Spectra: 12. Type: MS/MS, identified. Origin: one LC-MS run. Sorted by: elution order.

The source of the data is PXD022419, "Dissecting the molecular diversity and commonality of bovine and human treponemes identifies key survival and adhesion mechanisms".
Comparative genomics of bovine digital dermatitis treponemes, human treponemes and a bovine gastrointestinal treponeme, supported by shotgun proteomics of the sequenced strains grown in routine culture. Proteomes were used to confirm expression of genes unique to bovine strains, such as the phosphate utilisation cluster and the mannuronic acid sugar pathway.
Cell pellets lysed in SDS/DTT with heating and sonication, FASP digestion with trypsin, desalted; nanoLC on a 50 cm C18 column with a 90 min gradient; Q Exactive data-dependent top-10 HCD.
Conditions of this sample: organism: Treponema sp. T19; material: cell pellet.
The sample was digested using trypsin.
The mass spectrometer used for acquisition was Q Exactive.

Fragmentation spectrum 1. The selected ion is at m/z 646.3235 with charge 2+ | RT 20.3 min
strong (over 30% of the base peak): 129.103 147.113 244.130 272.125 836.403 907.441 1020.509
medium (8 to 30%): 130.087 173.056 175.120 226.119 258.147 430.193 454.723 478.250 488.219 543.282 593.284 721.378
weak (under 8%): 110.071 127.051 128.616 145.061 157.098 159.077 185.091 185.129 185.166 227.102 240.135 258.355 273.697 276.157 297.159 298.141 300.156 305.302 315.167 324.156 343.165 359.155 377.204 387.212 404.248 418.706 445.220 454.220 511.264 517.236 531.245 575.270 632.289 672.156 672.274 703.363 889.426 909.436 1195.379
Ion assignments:
m/z 272.125: b3+
m/z 907.441: y8+
m/z 1020.509: y9+
m/z 129.103: y1-H2O+
m/z 244.130: a3+
m/z 147.113: y1+
m/z 836.403: y7+
m/z 721.378: y6+
m/z 173.056: b2+
m/z 593.284: y5+
m/z 478.250: y4+
m/z 130.087: y1-NH3+
m/z 258.147: y2-H2O+
m/z 430.193: int ADKD
m/z 418.706: y7++
m/z 377.204: y3+
m/z 575.270: y5-H2O+
m/z 889.426: y8-H2O+
m/z 300.156: int IAD
m/z 276.157: y2+
m/z 185.129: int IA
m/z 315.167: int ADK
m/z 359.155: int DKD
m/z 703.363: y6-H2O+
m/z 454.220: y8++
m/z 157.098: int GV
m/z 445.220: y8-H2O++
m/z 145.061: a2+
Peptide: DGVIADKDTTEK
Certainty: 99%

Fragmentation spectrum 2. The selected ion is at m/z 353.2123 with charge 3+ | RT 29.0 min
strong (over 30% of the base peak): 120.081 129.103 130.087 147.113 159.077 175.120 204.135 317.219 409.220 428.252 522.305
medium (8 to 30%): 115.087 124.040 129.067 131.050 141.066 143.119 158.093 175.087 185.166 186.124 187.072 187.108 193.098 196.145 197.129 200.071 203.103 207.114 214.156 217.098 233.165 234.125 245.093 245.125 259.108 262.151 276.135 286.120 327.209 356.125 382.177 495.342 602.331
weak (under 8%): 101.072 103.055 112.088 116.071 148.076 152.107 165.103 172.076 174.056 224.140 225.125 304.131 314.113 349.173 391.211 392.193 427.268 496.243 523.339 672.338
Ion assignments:
m/z 129.103: y1-H2O+
m/z 147.113: y1+
m/z 130.087: y1-NH3+
m/z 317.219: y3+
m/z 495.342: a5+
m/z 327.209: b3+
m/z 143.119: a2+
m/z 523.339: b5+
m/z 112.088: imm R-NH3
Peptide: GIRPVMSAVK
Certainty: 90%

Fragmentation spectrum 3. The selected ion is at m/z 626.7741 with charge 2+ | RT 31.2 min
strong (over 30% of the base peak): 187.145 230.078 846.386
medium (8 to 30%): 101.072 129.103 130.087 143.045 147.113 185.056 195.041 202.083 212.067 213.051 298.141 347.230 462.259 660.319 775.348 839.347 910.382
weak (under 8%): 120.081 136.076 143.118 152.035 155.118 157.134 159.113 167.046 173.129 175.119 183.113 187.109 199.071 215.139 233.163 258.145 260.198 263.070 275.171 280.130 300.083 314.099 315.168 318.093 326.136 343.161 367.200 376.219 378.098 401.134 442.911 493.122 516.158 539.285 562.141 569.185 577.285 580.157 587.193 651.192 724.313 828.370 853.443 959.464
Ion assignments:
m/z 230.078: b2+
m/z 846.386: y8-CH4SO+
m/z 202.083: a2+
m/z 213.051: b2-NH3+
m/z 147.113: y1+
m/z 212.067: b2-H2O+
m/z 775.348: y7-CH4SO+
m/z 129.103: y1-H2O+
m/z 910.382: y8+
m/z 130.087: y1-NH3+
m/z 839.347: y7+
m/z 347.230: y3+
m/z 660.319: y6-CH4SO+
m/z 462.259: y4+
m/z 260.198: y2+
m/z 263.070: int DM[Oxidation]
m/z 343.161: b3+
m/z 315.168: a3+
m/z 326.136: b3-NH3+
m/z 378.098: int DM[Oxidation]D
m/z 577.285: y5+
m/z 318.093: int DDS
m/z 959.464: y9-CH4SO+
m/z 724.313: y6+
m/z 300.083: int DDS-H2O
m/z 493.122: int DM[Oxidation]DD
Peptide: DNIADM[Oxidation]DDSIK
Certainty: 99%

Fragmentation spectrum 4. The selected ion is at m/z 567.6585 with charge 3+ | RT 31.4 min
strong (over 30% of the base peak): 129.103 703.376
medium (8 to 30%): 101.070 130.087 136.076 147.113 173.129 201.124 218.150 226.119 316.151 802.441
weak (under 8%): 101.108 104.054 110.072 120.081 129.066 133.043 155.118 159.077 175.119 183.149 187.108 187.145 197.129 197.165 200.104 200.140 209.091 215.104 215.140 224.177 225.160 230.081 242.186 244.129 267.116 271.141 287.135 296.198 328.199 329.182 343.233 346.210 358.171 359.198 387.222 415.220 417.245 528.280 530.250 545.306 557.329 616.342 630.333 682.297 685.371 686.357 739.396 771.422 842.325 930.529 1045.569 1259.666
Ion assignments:
m/z 129.103: y1-H2O+
m/z 703.376: y7+
m/z 101.070: imm Q
m/z 147.113: y1+
m/z 130.087: y1-NH3+
m/z 218.150: y2+
m/z 802.441: y8+
m/z 316.151: int TVD
m/z 201.124: y2-NH3+
m/z 771.422: b7+
m/z 417.245: y4+
m/z 358.171: int SAQA
m/z 616.342: y6+
m/z 329.182: y3-NH3+
m/z 287.135: int SAQ
m/z 101.108: a1+
m/z 557.329: b5+
m/z 545.306: y5+
m/z 224.177: b2-H2O+
m/z 242.186: b2+
m/z 346.210: y3+
m/z 225.160: b2-NH3+
m/z 528.280: y5-NH3+
m/z 930.529: y9+
m/z 1259.666: y12+
m/z 1045.569: y10+
m/z 328.199: y3-H2O+
m/z 343.233: b3+
m/z 415.220: int TVDV
m/z 200.140: y2-H2O+
m/z 271.141: int AQA
m/z 630.333: y12++
m/z 686.357: y7-NH3+
m/z 685.371: y7-H2O+
Peptide: KLTVDVDKVSAQAQAK
Certainty: 99%

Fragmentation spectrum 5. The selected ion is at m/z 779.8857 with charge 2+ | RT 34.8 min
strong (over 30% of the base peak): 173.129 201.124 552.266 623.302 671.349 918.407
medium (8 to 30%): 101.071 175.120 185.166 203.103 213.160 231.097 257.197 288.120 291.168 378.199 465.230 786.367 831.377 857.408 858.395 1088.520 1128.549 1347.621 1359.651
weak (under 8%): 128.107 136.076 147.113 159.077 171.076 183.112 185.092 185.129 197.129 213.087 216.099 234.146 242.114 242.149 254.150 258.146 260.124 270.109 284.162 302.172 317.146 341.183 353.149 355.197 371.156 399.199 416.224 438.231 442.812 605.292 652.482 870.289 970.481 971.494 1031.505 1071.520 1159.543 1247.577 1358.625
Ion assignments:
m/z 173.129: a2+
m/z 201.124: b2+
m/z 623.302: y7+
m/z 552.266: y6+
m/z 786.367: y8+
m/z 857.408: y9+
m/z 231.097: int TE
m/z 203.103: int TE-CO
m/z 378.199: y4+
m/z 465.230: y5+
m/z 291.168: y3+
m/z 1128.549: y12+
m/z 288.120: int TEG
m/z 234.146: y2+
m/z 147.113: y1+
m/z 284.162: b3-H2O+
m/z 302.172: b3+
m/z 970.481: y10+
m/z 213.087: int TE-H2O
m/z 136.076: imm Y
m/z 270.109: int TEG-H2O
m/z 1358.625: y14+
m/z 1071.520: y11+
m/z 185.129: int LA
m/z 159.077: int GT
m/z 605.292: y7-H2O+
m/z 183.112: b2-H2O+
Peptide: TVTEGTLAYASSSGSK
Certainty: 99%
Probably mixed in: IVTSAGISC[Carbamidomethyl]PASPSGR/2 at m/z 780.40, with y1+ 175.120, b2+ 213.160, y4+ 416.224, y7+ 671.349, y8+ 831.377, y9+ 918.407, y11+ 1088.520

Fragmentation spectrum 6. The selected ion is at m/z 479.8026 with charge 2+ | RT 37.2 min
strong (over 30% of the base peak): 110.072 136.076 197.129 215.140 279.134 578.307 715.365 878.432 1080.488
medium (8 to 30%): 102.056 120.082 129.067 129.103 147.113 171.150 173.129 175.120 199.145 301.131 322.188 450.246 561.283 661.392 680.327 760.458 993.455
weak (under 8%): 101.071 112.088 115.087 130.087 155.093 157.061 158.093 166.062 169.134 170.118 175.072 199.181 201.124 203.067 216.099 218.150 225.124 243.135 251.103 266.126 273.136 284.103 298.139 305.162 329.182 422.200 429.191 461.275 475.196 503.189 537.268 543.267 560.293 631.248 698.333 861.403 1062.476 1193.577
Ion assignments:
m/z 171.150: a2+
m/z 129.103: y1-H2O+
m/z 199.145: b2+
m/z 760.458: y7+
m/z 661.392: y6+
m/z 147.113: y1+
m/z 130.087: y1-NH3+
m/z 461.275: y4+
Peptide: VVVSITNVK
Certainty: 90%

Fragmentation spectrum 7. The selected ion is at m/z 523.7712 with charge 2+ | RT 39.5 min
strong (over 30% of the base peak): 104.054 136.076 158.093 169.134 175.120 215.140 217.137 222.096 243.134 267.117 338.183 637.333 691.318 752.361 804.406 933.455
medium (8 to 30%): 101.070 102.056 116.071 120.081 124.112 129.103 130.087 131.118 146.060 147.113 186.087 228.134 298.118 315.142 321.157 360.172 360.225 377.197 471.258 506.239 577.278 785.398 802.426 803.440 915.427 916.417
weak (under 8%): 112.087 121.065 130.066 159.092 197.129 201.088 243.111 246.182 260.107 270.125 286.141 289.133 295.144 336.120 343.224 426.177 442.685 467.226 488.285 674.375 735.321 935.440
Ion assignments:
m/z 804.406: y7+
m/z 104.054: imm M
m/z 215.140: a2+
m/z 175.120: y1+
m/z 691.318: y6+
m/z 243.134: b2+
m/z 933.455: y8+
m/z 158.093: y1-NH3+
m/z 915.427: y8-H2O+
m/z 377.197: y3+
m/z 577.278: y5+
m/z 916.417: y8-NH3+
m/z 506.239: y4+
m/z 102.056: imm E
m/z 228.134: int LN
m/z 186.087: int NA
m/z 360.172: y3-NH3+
m/z 112.087: imm R-NH3
m/z 289.133: y2-NH3+
m/z 201.088: int AE
m/z 467.226: y8++
Peptide: IELNAEAMR
Certainty: 99%

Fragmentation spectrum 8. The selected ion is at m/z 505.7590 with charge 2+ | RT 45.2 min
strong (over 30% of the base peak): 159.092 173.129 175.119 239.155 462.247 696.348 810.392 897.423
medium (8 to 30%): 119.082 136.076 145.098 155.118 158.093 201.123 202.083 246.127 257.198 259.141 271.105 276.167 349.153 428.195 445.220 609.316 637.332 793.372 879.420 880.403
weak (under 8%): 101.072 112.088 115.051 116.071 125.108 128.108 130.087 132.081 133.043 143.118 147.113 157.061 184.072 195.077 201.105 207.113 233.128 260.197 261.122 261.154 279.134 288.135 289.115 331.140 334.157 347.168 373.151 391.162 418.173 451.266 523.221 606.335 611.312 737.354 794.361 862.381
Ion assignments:
m/z 897.423: y7+
m/z 810.392: y6+
m/z 696.348: y5+
m/z 175.119: y1+
m/z 462.247: y3+
m/z 173.129: a2+
m/z 159.092: imm W
m/z 609.316: y4+
m/z 880.403: y7-NH3+
m/z 349.153: int NSF
m/z 259.141: y2-NH3+
m/z 201.123: b2+
m/z 202.083: int SN
m/z 276.167: y2+
m/z 445.220: y3-NH3+
m/z 879.420: y7-H2O+
m/z 271.105: int SNS-H2O
m/z 793.372: y6-NH3+
m/z 158.093: y1-NH3+
m/z 288.135: int WT
m/z 289.115: int SNS
m/z 184.072: int SN-H2O
m/z 112.088: imm R-NH3
m/z 334.157: int FW
m/z 331.140: int NSF-H2O
Peptide: LSNSFWTR
Certainty: 99%

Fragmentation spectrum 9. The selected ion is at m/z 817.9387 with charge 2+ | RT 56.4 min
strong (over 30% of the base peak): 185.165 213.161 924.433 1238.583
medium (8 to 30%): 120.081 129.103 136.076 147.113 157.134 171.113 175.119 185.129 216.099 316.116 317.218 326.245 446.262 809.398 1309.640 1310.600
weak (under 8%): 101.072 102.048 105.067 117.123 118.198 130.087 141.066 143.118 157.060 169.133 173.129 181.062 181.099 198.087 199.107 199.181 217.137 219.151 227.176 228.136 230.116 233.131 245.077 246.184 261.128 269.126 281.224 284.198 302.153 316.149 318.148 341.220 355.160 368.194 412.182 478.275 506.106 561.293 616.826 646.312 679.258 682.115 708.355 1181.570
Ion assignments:
m/z 185.165: a2+
m/z 213.161: b2+
m/z 924.433: y8+
m/z 1238.583: y12+
m/z 120.081: imm F
m/z 216.099: int GGT
m/z 809.398: y7+
m/z 147.113: y1+
m/z 326.245: b3+
m/z 129.103: y1-H2O+
m/z 185.129: int IA
m/z 317.218: y3+
m/z 446.262: y4+
m/z 1309.640: y13+
m/z 171.113: int AV
m/z 157.134: int IA-CO
m/z 316.116: int DEA
m/z 1181.570: y11+
m/z 561.293: y5+
m/z 143.118: int AV-CO
m/z 246.184: y2+
m/z 199.181: int II-CO
m/z 708.355: y6+
m/z 130.087: y1-NH3+
m/z 646.312: y13-H2O++
m/z 198.087: int GGT-H2O
m/z 227.176: int II
m/z 316.149: int TVD
m/z 245.077: int DE
Peptide: VIIAGGTVDTFDEAVK
Certainty: 99%

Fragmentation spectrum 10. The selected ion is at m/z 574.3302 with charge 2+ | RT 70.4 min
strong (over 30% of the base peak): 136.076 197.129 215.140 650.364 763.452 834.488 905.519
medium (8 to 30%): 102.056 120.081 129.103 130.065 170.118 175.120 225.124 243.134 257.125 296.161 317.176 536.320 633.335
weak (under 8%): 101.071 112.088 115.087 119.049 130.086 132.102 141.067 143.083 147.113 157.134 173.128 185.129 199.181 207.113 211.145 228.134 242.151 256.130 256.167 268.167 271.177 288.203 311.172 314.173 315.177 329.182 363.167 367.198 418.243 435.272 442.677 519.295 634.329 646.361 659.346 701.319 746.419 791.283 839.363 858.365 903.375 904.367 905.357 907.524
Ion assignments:
m/z 215.140: a2+
m/z 905.519: y8+
m/z 650.364: y5+
m/z 763.452: y6+
m/z 834.488: y7+
m/z 296.161: b3-H2O+
m/z 175.120: y1+
m/z 243.134: b2+
m/z 102.056: a1+
m/z 120.081: imm F
m/z 633.335: y5-NH3+
m/z 225.124: b2-H2O+
m/z 536.320: y4+
m/z 317.176: y5-NH3++
m/z 271.177: y2-NH3+
m/z 157.134: int IA-CO
m/z 435.272: y3+
m/z 115.087: int AA-CO
m/z 185.129: int IA
m/z 314.173: b3+
m/z 367.198: b4-H2O+
m/z 746.419: y6-NH3+
m/z 288.203: y2+
m/z 143.083: int AA
m/z 329.182: int LNT
m/z 519.295: y4-NH3+
m/z 363.167: int NTF
m/z 311.172: int LNT-H2O
m/z 256.167: int IAA
m/z 228.134: int LN
m/z 112.088: imm R-NH3
m/z 418.243: y3-NH3+
Peptide: EIAALNTFIR
Certainty: 99%

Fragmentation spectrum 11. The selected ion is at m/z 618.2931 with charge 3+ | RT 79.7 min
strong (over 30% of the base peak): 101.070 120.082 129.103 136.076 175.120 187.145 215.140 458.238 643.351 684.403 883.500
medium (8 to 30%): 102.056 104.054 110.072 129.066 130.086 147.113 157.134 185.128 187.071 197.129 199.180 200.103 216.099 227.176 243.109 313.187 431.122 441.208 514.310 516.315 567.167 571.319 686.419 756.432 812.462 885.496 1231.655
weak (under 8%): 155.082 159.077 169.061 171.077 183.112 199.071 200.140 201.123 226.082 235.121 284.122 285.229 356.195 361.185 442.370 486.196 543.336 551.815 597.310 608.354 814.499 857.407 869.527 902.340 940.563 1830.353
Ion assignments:
m/z 120.082: imm F
m/z 175.120: y1+
m/z 643.351: y5+
m/z 756.432: y6+
m/z 104.054: imm M
m/z 102.056: a1+
m/z 431.122: b4-H2O+
m/z 514.310: y4+
m/z 187.071: b2+
m/z 869.527: y7+
m/z 169.061: b2-H2O+
m/z 159.077: a2+
m/z 940.563: y8+
Peptide: EGDM[Oxidation]FGEMALLENKPR
Certainty: 85%

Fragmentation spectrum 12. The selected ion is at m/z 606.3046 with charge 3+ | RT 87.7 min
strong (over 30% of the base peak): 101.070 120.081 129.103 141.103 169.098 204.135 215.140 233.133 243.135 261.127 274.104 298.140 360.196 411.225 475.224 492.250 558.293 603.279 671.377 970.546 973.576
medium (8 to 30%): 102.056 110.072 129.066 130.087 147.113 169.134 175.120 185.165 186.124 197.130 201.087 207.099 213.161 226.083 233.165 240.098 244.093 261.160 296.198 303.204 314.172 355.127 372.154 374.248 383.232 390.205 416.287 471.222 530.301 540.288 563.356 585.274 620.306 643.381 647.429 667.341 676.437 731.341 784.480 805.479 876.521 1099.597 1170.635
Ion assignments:
m/z 120.081: imm F
m/z 215.140: a2+
m/z 970.546: y8+
m/z 243.135: b2+
m/z 175.120: y1+
m/z 110.072: imm H
m/z 1099.597: y9+
m/z 647.429: y5+
m/z 784.480: y6+
m/z 102.056: imm E
m/z 1170.635: y10+
Peptide: LETGDMAEGEHFLLVR
Certainty: 90%
Probably mixed in: M[Oxidation]LVDQQIPAELFLVGK/3 at m/z 606.34, with y1+ 147.113, y2+ 204.135, b2+ 261.127, y3+ 303.204, b3+ 360.196, y4+ 416.287, b4+ 475.224, y5+ 563.356, b5+ 603.279, b6+ 731.341, y8+ 876.521, y9+ 973.576